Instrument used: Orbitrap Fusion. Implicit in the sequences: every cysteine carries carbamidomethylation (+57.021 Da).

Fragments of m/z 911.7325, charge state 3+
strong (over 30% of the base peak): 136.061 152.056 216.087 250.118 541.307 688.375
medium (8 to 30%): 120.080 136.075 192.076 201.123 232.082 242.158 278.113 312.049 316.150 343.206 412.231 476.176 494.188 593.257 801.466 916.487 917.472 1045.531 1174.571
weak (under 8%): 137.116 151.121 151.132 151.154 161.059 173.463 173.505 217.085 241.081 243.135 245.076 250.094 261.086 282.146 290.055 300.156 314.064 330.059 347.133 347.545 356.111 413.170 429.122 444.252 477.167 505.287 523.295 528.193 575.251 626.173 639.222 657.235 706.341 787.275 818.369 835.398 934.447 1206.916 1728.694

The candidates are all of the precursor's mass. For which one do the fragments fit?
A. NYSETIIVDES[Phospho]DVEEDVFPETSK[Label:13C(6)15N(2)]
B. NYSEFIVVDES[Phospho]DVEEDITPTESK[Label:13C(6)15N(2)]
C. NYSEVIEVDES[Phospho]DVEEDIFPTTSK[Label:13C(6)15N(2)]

C
How many b and y ions match? 4 for A, 3 for B and 14 for C.

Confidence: 0.99
Marked peaks: [(120.08, "Imm-F"), (136.08, "Imm-Y"), (137.12, "y1-H2O"), (217.09, "internal SE"), (242.16, "y2"), (243.14, "internal IE"), (245.08, "internal DE"), (250.12, "a2"), (261.09, "b2-NH3"), (278.11, "b2"), (282.15, "internal PTT-H2O"), (300.16, "internal PTT"), (316.15, "internal SEV"), (343.21, "y3"), (347.13, "b3-H2O"), (444.25, "y4"), (476.18, "b4-H2O"), (494.19, "b4"), (523.30, "y5-H2O"), (541.31, "y5"), (575.25, "b5-H2O"), (593.26, "b5"), (688.38, "y6"), (706.34, "b6"), (801.47, "y7"), (916.49, "y8"), (934.45, "b8"), (1045.53, "y9"), (1174.57, "y10")]